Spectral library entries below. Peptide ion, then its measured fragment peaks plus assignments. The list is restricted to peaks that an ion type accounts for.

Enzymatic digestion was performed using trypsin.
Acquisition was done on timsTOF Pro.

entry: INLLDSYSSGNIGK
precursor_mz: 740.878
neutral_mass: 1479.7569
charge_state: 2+
peak_list:
  341.21: 1.000  # b(3)
  414.23: 0.182  # y(4)-NH3
  431.26: 0.233  # y(4)
  454.29: 0.160  # b(4)
  488.27: 0.204  # y(5)
  575.31: 0.298  # y(6)
  645.31: 0.146  # y(7)-NH3
  662.33: 0.456  # y(7)
  675.34: 0.141  # y(13)-H2O 2+
  825.41: 0.196  # y(8)
  912.43: 0.492  # y(9)
  1027.45: 0.856  # y(10)
  1140.55: 0.147  # y(11)
Match probability: 99%

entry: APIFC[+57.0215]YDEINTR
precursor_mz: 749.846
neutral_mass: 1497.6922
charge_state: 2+
peak_list:
  282.18: 0.283  # b(3)
  429.25: 0.150  # b(4)
  503.28: 0.206  # y(4)
  589.28: 0.137  # b(5)
  632.33: 0.214  # y(5)
  714.32: 0.424  # y(11) 2+
  741.34: 0.217  # precursor-NH3 2+
  747.36: 0.817  # y(6)
  910.42: 0.520  # y(7)
  1070.45: 1.000  # y(8)
  1217.54: 0.132  # y(9)
Match probability: 99%